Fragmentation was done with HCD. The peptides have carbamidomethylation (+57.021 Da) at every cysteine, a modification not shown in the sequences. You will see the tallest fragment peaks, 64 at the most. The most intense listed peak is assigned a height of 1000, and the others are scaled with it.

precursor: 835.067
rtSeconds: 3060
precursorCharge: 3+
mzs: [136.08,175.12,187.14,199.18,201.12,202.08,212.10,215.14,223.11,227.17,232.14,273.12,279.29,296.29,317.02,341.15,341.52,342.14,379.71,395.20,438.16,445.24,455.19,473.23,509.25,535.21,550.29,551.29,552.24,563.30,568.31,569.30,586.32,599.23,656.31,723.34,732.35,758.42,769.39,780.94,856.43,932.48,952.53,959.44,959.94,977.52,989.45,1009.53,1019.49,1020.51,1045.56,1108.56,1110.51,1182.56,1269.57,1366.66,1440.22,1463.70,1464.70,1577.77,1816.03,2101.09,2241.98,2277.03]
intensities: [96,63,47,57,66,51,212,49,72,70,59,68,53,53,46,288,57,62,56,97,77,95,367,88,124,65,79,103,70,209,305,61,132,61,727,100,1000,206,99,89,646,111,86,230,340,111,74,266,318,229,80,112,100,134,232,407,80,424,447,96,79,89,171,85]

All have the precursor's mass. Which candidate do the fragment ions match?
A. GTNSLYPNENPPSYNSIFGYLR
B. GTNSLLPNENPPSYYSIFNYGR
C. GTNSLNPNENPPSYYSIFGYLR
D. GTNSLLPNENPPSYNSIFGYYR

Answer: B (GTNSLLPNENPPSYYSIFNYGR). Matching the b and y ions to the spectrum gives 3 for A, 18 for B, 3 for C and 12 for D.

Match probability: 0.99
Peak labels:
* 136.08 = imm(Y)
* 175.12 = y(1)
* 199.18 = LL-CO internal
* 201.12 = SL internal
* 202.08 = NS internal
* 212.10 = PN internal
* 227.17 = LL internal
* 232.14 = y(2)
* 273.12 = b(3)
* 341.15 = PNE internal
* 342.14 = b(4)-H2O
* 395.20 = y(3)
* 445.24 = a(5)
* 455.19 = PNEN internal
* 473.23 = b(5)
* 509.25 = y(4)
* 552.24 = PNENP internal
* 568.31 = b(6)-H2O
* 569.30 = b(6)-NH3
* 586.32 = b(6)
* 656.31 = y(5)
* 723.34 = y(12)-H2O++
* 732.35 = y(12)++
* 769.39 = y(6)
* 856.43 = y(7)
* 959.44 = y(16)++
* 959.94 = y(16)++ iso1
* 1019.49 = y(8)
* 1182.56 = y(9)
* 1269.57 = y(10)
* 1366.66 = y(11)
* 1463.70 = y(12)
* 1464.70 = y(12) iso1
* 1577.77 = y(13)